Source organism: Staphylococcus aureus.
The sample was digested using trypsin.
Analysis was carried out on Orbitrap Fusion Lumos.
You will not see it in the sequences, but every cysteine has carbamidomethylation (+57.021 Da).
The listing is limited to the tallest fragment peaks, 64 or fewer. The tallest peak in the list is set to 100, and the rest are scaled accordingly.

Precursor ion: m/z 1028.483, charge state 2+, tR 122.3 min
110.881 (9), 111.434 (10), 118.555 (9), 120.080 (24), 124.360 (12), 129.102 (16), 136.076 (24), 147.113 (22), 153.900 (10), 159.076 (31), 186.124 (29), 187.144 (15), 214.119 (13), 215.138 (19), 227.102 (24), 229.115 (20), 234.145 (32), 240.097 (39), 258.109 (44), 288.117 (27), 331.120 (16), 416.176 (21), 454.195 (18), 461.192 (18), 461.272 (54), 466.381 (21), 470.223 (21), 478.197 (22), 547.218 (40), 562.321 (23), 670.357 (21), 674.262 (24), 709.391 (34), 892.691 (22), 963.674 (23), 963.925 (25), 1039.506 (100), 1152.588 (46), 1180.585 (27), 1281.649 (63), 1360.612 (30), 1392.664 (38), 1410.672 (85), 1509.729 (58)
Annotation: 147.113 [y1 +K] | 234.145 [y2 +S] | 461.272 [y4 +NI] | 562.321 [y5 +T] | 709.391 [y6 +F] | 1039.506 [y9 +SQD] | 1152.588 [y10 +L] | 1281.649 [y11 +E] | 1410.672 [y12 +E] | 1509.729 [y13 +V] | 159.076 [b2 +SA] | 288.117 [b3 +E] | 416.176 [b4 +Q] | 547.218 [b5 +M] | 129.102 [y1-H2O] | 1392.664 [y12-H2O] | 240.097 [int EQ-H2O] | 258.109 [int EQ] | 478.197 [int SQDF] | 120.080 [imm(F)]
Shortlist:
#1 SAEQMVEELSQDFTNISK (99%)
Calculated mass: 2054.9467 Da; Matched intensity: 64%; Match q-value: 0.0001; Measured neutral mass: 2054.951 Da